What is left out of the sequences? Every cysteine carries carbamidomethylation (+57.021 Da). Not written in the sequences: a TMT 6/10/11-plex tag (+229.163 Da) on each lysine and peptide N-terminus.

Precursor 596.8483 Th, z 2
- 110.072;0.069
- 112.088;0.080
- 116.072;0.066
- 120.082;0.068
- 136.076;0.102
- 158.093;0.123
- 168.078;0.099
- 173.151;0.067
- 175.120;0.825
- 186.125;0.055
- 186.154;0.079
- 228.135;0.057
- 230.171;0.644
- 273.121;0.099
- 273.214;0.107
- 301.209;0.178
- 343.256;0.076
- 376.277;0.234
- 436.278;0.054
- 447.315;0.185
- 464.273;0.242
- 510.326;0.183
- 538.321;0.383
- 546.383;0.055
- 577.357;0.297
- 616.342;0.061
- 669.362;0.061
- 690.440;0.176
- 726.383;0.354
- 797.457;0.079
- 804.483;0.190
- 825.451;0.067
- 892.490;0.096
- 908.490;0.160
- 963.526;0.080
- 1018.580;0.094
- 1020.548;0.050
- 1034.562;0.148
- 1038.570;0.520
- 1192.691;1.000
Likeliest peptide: AYILNVDR
Confidence: almost certain, 99%
Modified residues: only the fixed ones; Elemental formula: C51[13C]4H90N13[15N]O15; Calculated mass: 1191.6815 Da; Precursor mass error: +0.5 ppm; Intensity explained: 58%; Bond coverage: 6 of 7; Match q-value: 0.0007; Protein's organism: Cupriavidus necator; Residues whose order the peaks leave open: V6-D7
Peak assignments:
- 110.072;0.069 "unknown"
- 112.088;0.080 "immonium R-NH3"
- 116.072;0.066 "unknown"
- 120.082;0.068 "unknown"
- 136.076;0.102 "immonium Y"
- 158.093;0.123 "y1-NH3"
- 168.078;0.099 "unknown"
- 173.151;0.067 "unknown"
- 175.120;0.825 "y1"
- 186.125;0.055 "unknown"
- 186.154;0.079 "unknown"
- 228.135;0.057 "unknown"
- 230.171;0.644 "intact tag"
- 273.121;0.099 "y2-NH3"
- 273.214;0.107 "a1"
- 301.209;0.178 "b1"
- 343.256;0.076 "unknown"
- 376.277;0.234 "unknown"
- 436.278;0.054 "a2"
- 447.315;0.185 "unknown"
- 464.273;0.242 "b2"
- 510.326;0.183 "unknown"
- 538.321;0.383 "unknown"
- 546.383;0.055 "unknown"
- 577.357;0.297 "b3"
- 616.342;0.061 "y5"
- 669.362;0.061 "unknown"
- 690.440;0.176 "b4"
- 726.383;0.354 "unknown"
- 797.457;0.079 "unknown"
- 804.483;0.190 "b5"
- 825.451;0.067 "unknown"
- 892.490;0.096 "y7"
- 908.490;0.160 "unknown"
- 963.526;0.080 "unknown"
- 1018.580;0.094 "b7"
- 1020.548;0.050 "unknown"
- 1034.562;0.148 "unknown"
- 1038.570;0.520 "unknown"
- 1192.691;1.000 "precursor"

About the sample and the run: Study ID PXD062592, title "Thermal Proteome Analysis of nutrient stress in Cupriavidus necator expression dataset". Organism: Cupriavidus necator H16. Digestion enzyme: trypsin. Acquisition was done on Q Exactive. The peak lists were processed by MaxQuant, which moves fragments of known charge to their 1+ m/z.